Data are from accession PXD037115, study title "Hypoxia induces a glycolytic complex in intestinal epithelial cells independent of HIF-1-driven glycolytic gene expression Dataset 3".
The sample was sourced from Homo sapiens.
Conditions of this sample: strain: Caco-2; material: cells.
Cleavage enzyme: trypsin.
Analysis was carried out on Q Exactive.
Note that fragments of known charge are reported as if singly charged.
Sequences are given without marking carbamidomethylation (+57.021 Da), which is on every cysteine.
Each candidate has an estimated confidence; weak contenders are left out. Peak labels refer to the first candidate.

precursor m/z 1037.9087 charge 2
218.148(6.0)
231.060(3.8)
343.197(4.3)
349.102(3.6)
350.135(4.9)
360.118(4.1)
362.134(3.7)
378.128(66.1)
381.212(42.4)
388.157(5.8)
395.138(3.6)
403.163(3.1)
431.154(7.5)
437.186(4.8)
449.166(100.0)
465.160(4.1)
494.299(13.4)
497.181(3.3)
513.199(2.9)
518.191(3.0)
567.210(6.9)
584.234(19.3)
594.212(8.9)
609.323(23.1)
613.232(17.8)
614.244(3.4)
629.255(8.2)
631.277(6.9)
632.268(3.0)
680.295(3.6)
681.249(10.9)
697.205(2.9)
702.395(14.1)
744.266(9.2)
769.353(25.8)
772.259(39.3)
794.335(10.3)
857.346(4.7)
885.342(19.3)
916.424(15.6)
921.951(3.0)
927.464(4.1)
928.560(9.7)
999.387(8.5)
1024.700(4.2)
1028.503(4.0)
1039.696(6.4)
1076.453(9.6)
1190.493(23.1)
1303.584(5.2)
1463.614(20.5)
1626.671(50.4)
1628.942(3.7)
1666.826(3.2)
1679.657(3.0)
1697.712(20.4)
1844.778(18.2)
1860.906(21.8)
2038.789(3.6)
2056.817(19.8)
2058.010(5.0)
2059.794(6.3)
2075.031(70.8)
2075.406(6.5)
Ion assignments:
218.15 → y2
381.21 → y3
494.30 → y4
609.32 → y5
769.35 → y6
916.42 → y7
1076.45 → y8
1190.49 → y9
1303.58 → y10
1463.61 → y11
1626.67 → y12
1697.71 → y13
1844.78 → y14
231.06 → b2
378.13 → b3
449.17 → b4
772.26 → b6
885.34 → b7
999.39 → b8
360.12 → b3-H2O
431.15 → b4-H2O
594.21 → b5-H2O
350.14 → a3
744.27 → a6
857.35 → a7
395.14 → internal AYC
437.19 → internal YCL
Putative peptide: DDFAYCLNCFCDLYAK
Confidence: 90%
PTMs: only the fixed ones
Explained intensity: 64%
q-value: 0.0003
Protein match: Four and a half LIM domains protein 2 (FHL2, Q14192)
Protein positions: 204-219
Organism: Homo sapiens
Order taken from the database: A15-K16